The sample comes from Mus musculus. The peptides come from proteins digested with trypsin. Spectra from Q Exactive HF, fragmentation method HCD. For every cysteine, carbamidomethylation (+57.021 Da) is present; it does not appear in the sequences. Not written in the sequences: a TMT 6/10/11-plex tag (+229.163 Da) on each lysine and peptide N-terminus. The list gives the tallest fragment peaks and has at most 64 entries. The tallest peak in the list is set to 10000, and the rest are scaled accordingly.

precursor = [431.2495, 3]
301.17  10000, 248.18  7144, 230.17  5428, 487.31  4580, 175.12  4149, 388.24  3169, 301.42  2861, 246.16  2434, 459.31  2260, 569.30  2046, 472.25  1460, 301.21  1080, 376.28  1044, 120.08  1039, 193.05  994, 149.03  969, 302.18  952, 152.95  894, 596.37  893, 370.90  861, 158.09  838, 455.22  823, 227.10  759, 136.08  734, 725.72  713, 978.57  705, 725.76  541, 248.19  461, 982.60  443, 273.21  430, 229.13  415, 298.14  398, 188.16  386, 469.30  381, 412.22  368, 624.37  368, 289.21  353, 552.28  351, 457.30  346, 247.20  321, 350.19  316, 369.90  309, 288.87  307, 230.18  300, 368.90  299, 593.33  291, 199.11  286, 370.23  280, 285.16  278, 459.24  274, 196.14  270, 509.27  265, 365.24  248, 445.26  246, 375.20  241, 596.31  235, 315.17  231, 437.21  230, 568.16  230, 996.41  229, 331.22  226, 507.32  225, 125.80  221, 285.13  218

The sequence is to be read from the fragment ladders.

Precursor neutral mass is 1290.727 Da (m/z 431.2495, charge state 3+).

y ladder from the C-terminus, baseline water + proton = 19.018:
y1 175.12: +156.10 = R
y2 246.16: +71.04 = A
y3 375.20: +129.04 = E
y4 472.25: +97.05 = P
y5 569.30: +97.05 = P
Last y ion to whole peptide (MH+): 722.43 = residues not identified by this step

From a start of one proton (1.007), the b ions read from the N-terminal end:
b1 301.21: +300.20 = A with the terminal +229.16
b2 388.24: +87.03 = S
b3 487.31: +99.07 = V
b4 624.37: +137.06 = H

Joining the ladders at b 624.37 and y 569.30: 99.07 = V

Result: ASVHVPPEAR, 1290.725 Da (calculated).

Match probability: 0.99
Assignments: y1+ (175.12), y2+ (246.16), y3+ (375.20), y4+ (472.25), y5+ (569.30), y5++ (285.16), b1+ (301.21), b2+ (388.24), b3+ (487.31), b4+ (624.37), y1-NH3+ (158.09), y2-NH3+ (229.13), y4-NH3+ (455.22), y5-NH3+ (552.28), b2-H2O+ (370.23), b3-H2O+ (469.30), a1+ (273.21), a3+ (459.31), a4+ (596.37), internal-PEA (298.14), cleaved tag (230.17)